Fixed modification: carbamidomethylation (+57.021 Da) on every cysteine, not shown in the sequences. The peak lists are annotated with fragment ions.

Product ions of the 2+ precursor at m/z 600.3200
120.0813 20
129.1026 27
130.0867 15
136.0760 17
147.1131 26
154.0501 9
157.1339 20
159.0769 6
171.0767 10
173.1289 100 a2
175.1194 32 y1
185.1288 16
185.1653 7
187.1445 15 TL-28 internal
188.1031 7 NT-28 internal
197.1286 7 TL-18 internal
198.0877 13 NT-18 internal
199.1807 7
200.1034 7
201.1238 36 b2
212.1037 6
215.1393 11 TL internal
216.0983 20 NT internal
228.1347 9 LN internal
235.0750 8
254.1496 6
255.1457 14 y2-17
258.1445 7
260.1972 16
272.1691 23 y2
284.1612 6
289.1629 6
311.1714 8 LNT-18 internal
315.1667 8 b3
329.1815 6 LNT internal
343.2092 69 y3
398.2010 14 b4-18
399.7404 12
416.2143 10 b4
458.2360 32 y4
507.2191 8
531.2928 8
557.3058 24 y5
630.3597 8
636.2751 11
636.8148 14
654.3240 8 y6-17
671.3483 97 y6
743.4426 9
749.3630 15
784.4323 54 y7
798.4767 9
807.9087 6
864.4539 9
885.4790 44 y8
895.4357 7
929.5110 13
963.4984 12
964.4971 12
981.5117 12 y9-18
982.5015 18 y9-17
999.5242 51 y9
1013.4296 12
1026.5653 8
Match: SLNTLNVDAPR (near certain, 99%)
Modifications: none
Formula: C50H86N16O18
Precursor mass error: -4.3 ppm
Source protein: Kinesin light chain 3 (KLC3, Q6P597)
Observed mass: 1198.625 Da
Residues whose order the peaks leave open: S1-L2

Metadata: organism=Homo sapiens. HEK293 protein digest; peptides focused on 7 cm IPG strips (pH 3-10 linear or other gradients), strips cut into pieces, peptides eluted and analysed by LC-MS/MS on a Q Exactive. Experimental condition: run type: fraction series; strain: HEK293; material: cells; dose: 250 µg peptide; fraction: 04. Fragment ions were generated by HCD.